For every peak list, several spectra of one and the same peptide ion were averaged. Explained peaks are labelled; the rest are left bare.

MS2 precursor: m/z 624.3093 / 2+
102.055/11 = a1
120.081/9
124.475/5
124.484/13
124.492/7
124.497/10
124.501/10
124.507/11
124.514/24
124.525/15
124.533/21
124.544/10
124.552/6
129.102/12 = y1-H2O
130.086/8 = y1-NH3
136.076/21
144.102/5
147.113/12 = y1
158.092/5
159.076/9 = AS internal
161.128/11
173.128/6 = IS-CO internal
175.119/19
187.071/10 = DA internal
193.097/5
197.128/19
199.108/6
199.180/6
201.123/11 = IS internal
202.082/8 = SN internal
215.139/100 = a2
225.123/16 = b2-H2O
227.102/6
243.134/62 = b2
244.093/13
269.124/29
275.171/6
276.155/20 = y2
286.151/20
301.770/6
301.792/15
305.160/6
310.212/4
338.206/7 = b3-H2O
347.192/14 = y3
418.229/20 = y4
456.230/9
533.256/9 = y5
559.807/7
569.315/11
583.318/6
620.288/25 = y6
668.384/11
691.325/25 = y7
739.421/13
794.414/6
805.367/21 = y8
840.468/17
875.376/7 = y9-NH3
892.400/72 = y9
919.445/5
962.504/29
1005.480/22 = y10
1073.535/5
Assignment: ELISNASDAAD(me)K
P(correct): 98%
Molecular formula: C51H86N14O22
Cleavages seen: 10 of 11
Species: Escherichia coli

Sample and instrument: The sample was taken from Escherichia coli. The peptide ions were fragmented by HCD.